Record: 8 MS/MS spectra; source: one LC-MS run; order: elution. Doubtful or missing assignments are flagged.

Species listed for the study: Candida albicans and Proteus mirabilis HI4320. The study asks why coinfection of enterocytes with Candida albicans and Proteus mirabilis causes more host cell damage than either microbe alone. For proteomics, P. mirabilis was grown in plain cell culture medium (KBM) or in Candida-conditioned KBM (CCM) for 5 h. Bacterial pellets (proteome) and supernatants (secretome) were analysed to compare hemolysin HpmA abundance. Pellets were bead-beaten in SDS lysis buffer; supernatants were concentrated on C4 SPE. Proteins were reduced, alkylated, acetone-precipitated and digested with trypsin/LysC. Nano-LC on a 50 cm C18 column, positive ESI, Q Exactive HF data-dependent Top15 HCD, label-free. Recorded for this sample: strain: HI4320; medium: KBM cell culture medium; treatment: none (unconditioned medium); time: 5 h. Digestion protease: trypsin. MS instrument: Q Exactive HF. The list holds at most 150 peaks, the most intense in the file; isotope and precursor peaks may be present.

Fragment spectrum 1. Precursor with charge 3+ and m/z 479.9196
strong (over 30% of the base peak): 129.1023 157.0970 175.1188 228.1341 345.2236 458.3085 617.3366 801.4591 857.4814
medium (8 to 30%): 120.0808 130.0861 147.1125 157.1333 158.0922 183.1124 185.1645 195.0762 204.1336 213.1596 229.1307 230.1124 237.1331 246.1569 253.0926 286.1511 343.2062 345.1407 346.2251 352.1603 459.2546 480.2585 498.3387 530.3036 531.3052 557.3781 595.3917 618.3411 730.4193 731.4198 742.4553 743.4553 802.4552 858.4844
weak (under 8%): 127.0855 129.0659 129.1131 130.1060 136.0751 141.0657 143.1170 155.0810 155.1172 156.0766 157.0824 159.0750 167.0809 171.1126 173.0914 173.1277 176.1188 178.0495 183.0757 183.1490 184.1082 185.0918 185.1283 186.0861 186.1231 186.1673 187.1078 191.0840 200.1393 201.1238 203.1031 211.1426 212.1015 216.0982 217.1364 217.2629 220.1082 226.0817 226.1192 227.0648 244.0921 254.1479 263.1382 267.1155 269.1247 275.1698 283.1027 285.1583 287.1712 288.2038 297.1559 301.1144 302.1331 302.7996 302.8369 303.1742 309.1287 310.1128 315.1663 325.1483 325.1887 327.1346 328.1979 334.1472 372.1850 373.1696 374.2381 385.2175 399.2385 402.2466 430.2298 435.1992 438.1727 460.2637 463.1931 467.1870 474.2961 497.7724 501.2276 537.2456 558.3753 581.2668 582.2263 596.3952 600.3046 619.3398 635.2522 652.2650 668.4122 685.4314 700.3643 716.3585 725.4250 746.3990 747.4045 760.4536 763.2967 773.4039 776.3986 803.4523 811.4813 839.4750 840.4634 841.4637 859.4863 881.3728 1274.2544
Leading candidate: TQDVHN[+0.9840]GQVIVAR
Match probability: 99%
Elemental formula: C60H100N20O21
Bonds covered: 11 of 12
Source protein: LexA repressor (lexA, B4EYR3)
Ions assigned: 175.12 (y1) | 246.16 (y2) | 345.22 (y3) | 458.31 (y4) | 557.38 (y5) | 685.43 (y6) | 742.46 (y7) | 857.48 (y8) | 497.77 (y9 2+) | 230.11 (b2) | 345.14 (b3) | 581.27 (b5) | 881.37 (b8) | 158.09 (y1-NH3) | 229.13 (y2-NH3) | 328.20 (y3-NH3) | 668.41 (y6-NH3) | 725.43 (y7-NH3) | 840.46 (y8-NH3) | 212.10 (b2-H2O) | 301.11 (internal N[+0.9840]GQ) | 310.11 (internal HN[+0.9840]G) | 352.16 (internal DVH) | 438.17 (internal HN[+0.9840]GQ) | 467.19 (internal DVHN[+0.9840]) | 129.11 (immonium R) | 346.23 (y3 isotope) | 743.46 (y7 isotope) | 841.46 (y8-NH3 isotope) | 858.48 (y8 isotope) | 859.49 (y8 2nd isotope)

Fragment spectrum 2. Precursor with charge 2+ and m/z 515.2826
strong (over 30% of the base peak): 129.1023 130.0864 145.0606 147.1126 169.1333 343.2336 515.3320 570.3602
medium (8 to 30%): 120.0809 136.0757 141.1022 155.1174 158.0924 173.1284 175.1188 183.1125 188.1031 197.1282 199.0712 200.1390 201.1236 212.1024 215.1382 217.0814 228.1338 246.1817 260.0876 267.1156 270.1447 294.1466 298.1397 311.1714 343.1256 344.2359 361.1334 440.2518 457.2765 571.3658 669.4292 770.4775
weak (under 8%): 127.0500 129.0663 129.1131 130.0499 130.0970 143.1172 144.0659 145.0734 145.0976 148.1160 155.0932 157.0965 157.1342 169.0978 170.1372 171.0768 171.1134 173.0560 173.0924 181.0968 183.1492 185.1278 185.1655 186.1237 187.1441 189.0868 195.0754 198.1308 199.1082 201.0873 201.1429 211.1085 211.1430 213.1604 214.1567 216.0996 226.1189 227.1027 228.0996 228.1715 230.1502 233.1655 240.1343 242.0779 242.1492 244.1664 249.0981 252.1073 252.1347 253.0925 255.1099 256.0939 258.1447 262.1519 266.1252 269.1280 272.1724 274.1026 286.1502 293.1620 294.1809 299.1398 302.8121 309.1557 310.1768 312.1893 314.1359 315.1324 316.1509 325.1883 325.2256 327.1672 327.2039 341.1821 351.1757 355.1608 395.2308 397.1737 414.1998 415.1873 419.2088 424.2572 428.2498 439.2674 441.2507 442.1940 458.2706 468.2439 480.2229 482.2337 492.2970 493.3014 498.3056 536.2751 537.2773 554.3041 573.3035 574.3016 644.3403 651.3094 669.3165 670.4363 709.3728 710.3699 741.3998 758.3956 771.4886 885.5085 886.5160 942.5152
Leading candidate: SGDTVLNPVK
Match probability: 99%
Elemental formula: C44H76N12O16
Bonds covered: 8 of 9
Source protein: Elongation factor G (fusA, B4EYV7)
Ions assigned: 147.11 (y1) | 246.18 (y2) | 343.23 (y3) | 457.28 (y4) | 570.36 (y5) | 669.43 (y6) | 770.48 (y7) | 885.51 (y8) | 145.06 (b2) | 260.09 (b3) | 361.13 (b4) | 129.10 (y1-H2O) | 130.09 (y1-NH3) | 228.17 (y2-H2O) | 325.23 (y3-H2O) | 439.27 (y4-H2O) | 440.25 (y4-NH3) | 127.05 (b2-H2O) | 242.08 (b3-H2O) | 343.13 (b4-H2O) | 442.19 (b5-H2O) | 669.32 (b7-H2O) | 256.09 (internal GDT-H2O) | 274.10 (internal GDT) | 298.14 (internal DTV-H2O) | 311.17 (internal NPV) | 316.15 (internal DTV) | 325.19 (internal LNP) | 327.20 (internal VLN) | 424.26 (internal VLNP) | 428.25 (internal TVLN) | 148.12 (y1 isotope) | 299.14 (internal DTV-H2O isotope) | 344.24 (y3 isotope) | 441.25 (y4-NH3 isotope) | 571.37 (y5 isotope) | 670.44 (y6 isotope) | 886.52 (y8 isotope)

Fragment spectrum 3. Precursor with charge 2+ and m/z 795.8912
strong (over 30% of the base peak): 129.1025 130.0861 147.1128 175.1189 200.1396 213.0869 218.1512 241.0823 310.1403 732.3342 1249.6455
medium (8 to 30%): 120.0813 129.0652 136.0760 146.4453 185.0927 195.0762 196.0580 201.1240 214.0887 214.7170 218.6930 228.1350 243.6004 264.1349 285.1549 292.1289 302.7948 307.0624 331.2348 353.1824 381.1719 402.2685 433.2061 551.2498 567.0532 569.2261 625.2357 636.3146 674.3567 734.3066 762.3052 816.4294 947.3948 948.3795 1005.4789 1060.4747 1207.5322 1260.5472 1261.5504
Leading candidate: [+26.0157]-EGPAEDHANIEAIAK
Match probability: 90%
Bonds covered: 11 of 14
Source protein: Chaperone protein HtpG (htpG, B4F1Q3)
Ions assigned: 147.11 (y1) | 218.15 (y2) | 331.23 (y3) | 402.27 (y4) | 213.09 (b2) | 310.14 (b3) | 381.17 (b4) | 625.24 (b6) | 762.31 (b7) | 947.39 (b9) | 1060.47 (b10) | 1260.55 (b12) | 129.10 (y1-H2O) | 130.09 (y1-NH3) | 200.14 (y2-H2O) | 201.12 (y2-NH3) | 195.08 (b2-H2O) | 292.13 (b3-H2O) | 185.09 (a2) | 353.18 (a4) | 734.31 (a7) | 228.14 (internal NI) | 214.09 (b2 isotope)

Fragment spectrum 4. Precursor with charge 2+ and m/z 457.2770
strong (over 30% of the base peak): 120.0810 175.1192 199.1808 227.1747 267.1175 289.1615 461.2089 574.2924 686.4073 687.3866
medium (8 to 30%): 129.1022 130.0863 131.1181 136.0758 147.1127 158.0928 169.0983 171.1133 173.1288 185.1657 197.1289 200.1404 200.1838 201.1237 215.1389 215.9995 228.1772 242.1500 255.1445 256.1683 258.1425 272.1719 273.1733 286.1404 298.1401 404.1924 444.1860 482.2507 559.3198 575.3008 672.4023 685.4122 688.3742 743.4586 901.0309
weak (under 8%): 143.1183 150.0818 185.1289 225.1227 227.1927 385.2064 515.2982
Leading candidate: ILIIGN[+0.9840]GGR
Match probability: 99%
Elemental formula: C40H72N12O12
Bonds covered: 6 of 8
Source protein: Phosphoribosylamine--glycine ligase (purD, B4EYT3)
Ions assigned: 175.12 (y1) | 289.16 (y3) | 404.19 (y4) | 461.21 (y5) | 574.29 (y6) | 687.39 (y7) | 227.17 (b2) | 158.09 (y1-NH3) | 444.19 (y5-NH3) | 199.18 (a2) | 143.12 (internal IG-CO) | 171.11 (internal IG) | 286.14 (internal IGN[+0.9840]) | 200.18 (a2 isotope) | 228.18 (b2 isotope) | 575.30 (y6 isotope)

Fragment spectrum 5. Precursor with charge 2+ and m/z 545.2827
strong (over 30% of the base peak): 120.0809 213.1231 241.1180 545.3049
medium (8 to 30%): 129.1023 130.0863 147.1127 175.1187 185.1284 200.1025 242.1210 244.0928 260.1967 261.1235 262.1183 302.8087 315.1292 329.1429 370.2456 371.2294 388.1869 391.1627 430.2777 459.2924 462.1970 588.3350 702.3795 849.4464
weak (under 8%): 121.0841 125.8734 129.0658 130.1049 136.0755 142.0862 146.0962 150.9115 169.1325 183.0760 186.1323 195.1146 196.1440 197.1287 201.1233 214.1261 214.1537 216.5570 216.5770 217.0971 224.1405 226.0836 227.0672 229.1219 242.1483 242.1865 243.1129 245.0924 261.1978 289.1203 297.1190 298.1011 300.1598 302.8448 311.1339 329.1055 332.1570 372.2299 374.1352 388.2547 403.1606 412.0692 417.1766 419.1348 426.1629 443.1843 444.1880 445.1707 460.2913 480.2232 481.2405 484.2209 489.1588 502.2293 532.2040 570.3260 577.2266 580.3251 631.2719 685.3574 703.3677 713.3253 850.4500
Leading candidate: [+26.0157]-VDFNEAQLK
Match probability: 90%
Bonds covered: 7 of 8
Source protein: Large ribosomal subunit protein uL1 (rplA, B4EYV2)
Ions assigned: 147.11 (y1) | 260.20 (y2) | 388.25 (y3) | 459.29 (y4) | 588.34 (y5) | 702.38 (y6) | 849.45 (y7) | 241.12 (b2) | 388.19 (b3) | 502.23 (b4) | 631.27 (b5) | 129.10 (y1-H2O) | 130.09 (y1-NH3) | 242.19 (y2-H2O) | 370.25 (y3-H2O) | 371.23 (y3-NH3) | 570.33 (y5-H2O) | 685.36 (y6-NH3) | 484.22 (b4-H2O) | 213.12 (a2) | 200.10 (internal AQ) | 214.15 (internal QL-CO) | 226.08 (internal NE-H2O) | 242.15 (internal QL) | 244.09 (internal NE) | 262.12 (internal FN) | 297.12 (internal NEA-H2O) | 311.13 (internal EAQ-H2O) | 315.13 (internal NEA) | 329.14 (internal EAQ) | 391.16 (internal FNE) | 462.20 (internal FNEA) | 120.08 (immonium F) | 121.08 (immonium F isotope) | 130.10 (y1-H2O isotope) | 214.13 (a2 isotope) | 242.12 (b2 isotope) | 261.20 (y2 isotope) | 372.23 (y3-NH3 isotope) | 460.29 (y4 isotope) | 850.45 (y7 isotope)

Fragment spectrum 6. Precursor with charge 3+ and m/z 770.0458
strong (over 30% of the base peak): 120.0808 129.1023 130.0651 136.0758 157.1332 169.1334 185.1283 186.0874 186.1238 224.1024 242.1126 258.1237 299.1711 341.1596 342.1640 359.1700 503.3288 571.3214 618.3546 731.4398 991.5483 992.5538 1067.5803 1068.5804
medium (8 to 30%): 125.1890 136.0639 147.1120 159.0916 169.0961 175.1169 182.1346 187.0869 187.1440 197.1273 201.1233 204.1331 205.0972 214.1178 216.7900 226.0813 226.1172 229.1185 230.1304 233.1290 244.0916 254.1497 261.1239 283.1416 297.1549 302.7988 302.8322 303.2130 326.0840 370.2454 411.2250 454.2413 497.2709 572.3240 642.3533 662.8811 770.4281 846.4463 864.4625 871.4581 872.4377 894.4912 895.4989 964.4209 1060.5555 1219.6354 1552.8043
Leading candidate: IANVNEDGFENNPYLDTVRK
Match probability: 99%
Elemental formula: C100H154N28O35
Bonds covered: 10 of 19
Source protein: Ribosome-binding ATPase YchF (engD, B4EVR0)
Ions assigned: 147.11 (y1) | 303.21 (y2) | 503.33 (y4) | 618.35 (y5) | 731.44 (y6) | 894.49 (y7) | 991.55 (y8) | 1219.64 (y10) | 185.13 (b2) | 299.17 (b3) | 129.10 (y1-H2O) | 157.13 (a2) | 120.08 (immonium F) | 136.08 (immonium Y) | 895.50 (y7 isotope) | 992.55 (y8 isotope)

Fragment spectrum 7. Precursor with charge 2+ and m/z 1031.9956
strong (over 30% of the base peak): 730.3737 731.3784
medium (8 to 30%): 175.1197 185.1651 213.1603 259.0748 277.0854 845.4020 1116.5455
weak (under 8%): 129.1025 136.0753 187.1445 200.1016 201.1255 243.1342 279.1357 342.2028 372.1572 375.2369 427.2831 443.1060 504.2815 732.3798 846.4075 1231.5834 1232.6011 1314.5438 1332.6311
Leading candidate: LVIEM[+15.9949]ETN[+0.9840]GTIDPEESIR
Match probability: 85%
Elemental formula: C86H143N21O35S
Bonds covered: 9 of 17
Source protein: DNA-directed RNA polymerase subunit alpha (rpoA, B4F1K9)
Ions assigned: 175.12 (y1) | 375.24 (y3) | 504.28 (y4) | 730.37 (y6) | 845.40 (y7) | 1116.55 (y10) | 1231.58 (y11) | 1332.63 (y12) | 213.16 (b2) | 185.17 (a2) | 201.13 (internal SI) | 243.13 (internal IE) | 259.07 (internal EM[+15.9949]-H2O) | 277.09 (internal EM[+15.9949]) | 342.20 (internal VIE) | 731.38 (y6 isotope) | 732.38 (y6 2nd isotope) | 846.41 (y7 isotope)

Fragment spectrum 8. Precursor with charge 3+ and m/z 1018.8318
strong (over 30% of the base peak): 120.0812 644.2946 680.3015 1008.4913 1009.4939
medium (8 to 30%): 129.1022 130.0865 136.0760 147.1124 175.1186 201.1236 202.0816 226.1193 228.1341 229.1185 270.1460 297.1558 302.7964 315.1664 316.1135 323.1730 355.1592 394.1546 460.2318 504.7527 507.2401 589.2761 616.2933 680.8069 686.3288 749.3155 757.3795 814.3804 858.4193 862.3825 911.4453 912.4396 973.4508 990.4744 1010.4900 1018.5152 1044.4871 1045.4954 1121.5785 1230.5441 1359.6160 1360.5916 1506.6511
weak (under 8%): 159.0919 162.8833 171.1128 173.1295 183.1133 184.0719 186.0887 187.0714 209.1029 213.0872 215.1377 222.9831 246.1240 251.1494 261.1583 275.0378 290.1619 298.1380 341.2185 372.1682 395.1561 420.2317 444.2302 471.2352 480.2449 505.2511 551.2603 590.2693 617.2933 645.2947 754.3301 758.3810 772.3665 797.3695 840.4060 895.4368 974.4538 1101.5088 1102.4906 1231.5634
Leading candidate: C[+39.9949]LHLHLTDAGEEFLNSLLPPQHEC[+57.0215]LK
Match probability: 70%
Ions assigned: 147.11 (y1) | 420.23 (y3) | 686.33 (y5) | 814.38 (y6) | 911.45 (y7) | 1008.49 (y8) | 504.75 (y8 2+) | 1121.58 (y9) | 394.15 (b3) | 507.24 (b4) | 644.29 (b5) | 757.38 (b6) | 858.42 (b7) | 973.45 (b8) | 1044.49 (b9) | 1101.51 (b10) | 551.26 (b10 2+) | 1230.54 (b11) | 1359.62 (b12) | 680.30 (b12 2+) | 1506.65 (b13) | 129.10 (y1-H2O) | 130.09 (y1-NH3) | 797.37 (y6-NH3) | 990.47 (y8-H2O) | 840.41 (b7-H2O) | 173.13 (internal SL-CO) | 183.11 (internal SL-H2O) | 184.07 (internal NS-H2O) | 187.07 (internal DA) | 201.12 (internal SL) | 202.08 (internal NS) | 215.14 (internal LT) | 226.12 (internal PQ) | 228.13 (internal LN) | 251.15 (internal LH) | 261.16 (internal FL) | 297.16 (internal LNS-H2O) | 315.17 (internal LNS) | 316.11 (internal GEE) | 323.17 (internal PPQ) | 460.23 (internal PPQH) | 120.08 (immonium F) | 395.16 (b3 isotope) | 505.25 (y8 2+ isotope) | 645.29 (b5 isotope) | 680.81 (b12 2+ isotope) | 758.38 (b6 isotope) | 974.45 (b8 isotope) | 1009.49 (y8 isotope) | 1010.49 (y8 2nd isotope) | 1045.50 (b9 isotope)